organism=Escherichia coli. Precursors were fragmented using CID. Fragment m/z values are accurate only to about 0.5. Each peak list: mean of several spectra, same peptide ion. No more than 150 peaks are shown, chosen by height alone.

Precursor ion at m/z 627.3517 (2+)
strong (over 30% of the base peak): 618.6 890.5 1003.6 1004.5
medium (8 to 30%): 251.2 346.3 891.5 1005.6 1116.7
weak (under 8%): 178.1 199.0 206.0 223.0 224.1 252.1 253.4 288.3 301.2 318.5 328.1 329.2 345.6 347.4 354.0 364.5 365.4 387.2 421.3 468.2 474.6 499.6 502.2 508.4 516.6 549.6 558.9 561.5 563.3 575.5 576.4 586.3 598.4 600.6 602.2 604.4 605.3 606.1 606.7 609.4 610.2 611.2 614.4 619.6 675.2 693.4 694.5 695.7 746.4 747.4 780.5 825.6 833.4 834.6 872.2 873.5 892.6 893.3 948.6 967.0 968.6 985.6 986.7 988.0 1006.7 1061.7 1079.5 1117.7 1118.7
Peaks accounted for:
251.2	b2
346.3	b3-18
558.9	y11^2
561.5	y5
604.4	b6-18
618.6	parent-18^2
746.4	y7
747.4	y7 13C
833.4	y8
834.6	y8 13C
873.5	y9-17
890.5	y9
891.5	y9 13C
986.7	y10-17
1003.6	y10
1004.5	y10 13C
1116.7	y11
1117.7	y11 13C
Suggested sequence: HLLGSNASSVIR (99%)
PTMs: none | Monoisotopic mass: 1252.6888 Da | Protein match: Universal stress protein UP12 (uspG, P39177) | Species: Escherichia coli